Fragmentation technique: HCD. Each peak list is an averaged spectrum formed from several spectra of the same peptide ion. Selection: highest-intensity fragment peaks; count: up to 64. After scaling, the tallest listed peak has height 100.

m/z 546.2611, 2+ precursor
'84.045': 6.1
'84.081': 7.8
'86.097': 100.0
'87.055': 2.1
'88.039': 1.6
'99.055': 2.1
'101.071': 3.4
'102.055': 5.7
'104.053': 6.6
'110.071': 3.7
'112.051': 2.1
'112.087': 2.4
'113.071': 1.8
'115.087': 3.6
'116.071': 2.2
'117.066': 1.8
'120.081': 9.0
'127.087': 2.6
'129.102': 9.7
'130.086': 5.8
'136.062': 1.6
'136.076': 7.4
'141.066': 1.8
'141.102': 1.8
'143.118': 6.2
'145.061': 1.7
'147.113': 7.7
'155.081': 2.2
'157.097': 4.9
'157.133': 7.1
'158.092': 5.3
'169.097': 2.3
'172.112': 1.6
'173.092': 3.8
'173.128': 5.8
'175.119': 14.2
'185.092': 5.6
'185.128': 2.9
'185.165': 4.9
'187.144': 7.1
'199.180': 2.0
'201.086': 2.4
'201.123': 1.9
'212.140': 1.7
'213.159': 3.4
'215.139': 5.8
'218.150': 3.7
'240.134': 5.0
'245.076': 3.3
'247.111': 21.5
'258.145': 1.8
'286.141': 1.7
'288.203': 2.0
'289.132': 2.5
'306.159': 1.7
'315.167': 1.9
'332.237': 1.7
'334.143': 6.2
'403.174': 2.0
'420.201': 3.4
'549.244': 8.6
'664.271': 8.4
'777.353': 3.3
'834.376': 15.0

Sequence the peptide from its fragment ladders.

For the precursor at m/z 546.2611 in charge state 2+, the neutral mass is 1090.508 Da.

We read the y series from the C-terminus, starting from water plus a proton (19.018):
y1 175.119: +156.101 = R
y2 306.159: +131.040 = M
y3 420.201: +114.042 = N
y4 549.244: +129.043 = E
y5 664.271: +115.027 = D
y6 777.353: +113.082 = L/I
y7 834.376: +57.023 = G
What remains between the final y ion and the whole peptide (MH+)? 257.14 = possibly E + K, or R + T

Here is the b series, read from the N-terminus and starting from a proton (1.007):
b2 145.061: +144.054 = possibly G + S
b3 258.145: +113.084 = L/I
b4 315.167: +57.022 = G

That gives {144.054}LGLDENMR; these steps do not settle the rest. L is written for L/I.

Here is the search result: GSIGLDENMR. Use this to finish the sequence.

GS weighs 144.053, for the gap of 144.054.
Total: 1090.508 Da calculated, 1090.508 Da from the precursor.

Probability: 0.99
Fragment ions: 175.119 = y1 | 306.159 = y2 | 420.201 = y3 | 549.244 = y4 | 664.271 = y5 | 777.353 = y6 | 834.376 = y7 | 145.061 = b2 | 258.145 = b3 | 315.167 = b4 | 158.092 = y1-NH3 | 289.132 = y2-NH3 | 403.174 = y3-NH3 | 240.134 = b3-H2O | 117.066 = a2 | 173.128 = int(SI-CO) | 201.123 = int(SI) | 245.076 = int(DE) | 286.141 = int(GLD) | 84.045 = imm(E-H2O) | 86.097 = imm(L/I) | 87.055 = imm(N) | 88.039 = imm(D) | 102.055 = imm(E) | 104.053 = imm(M) | 112.087 = imm(R-NH3)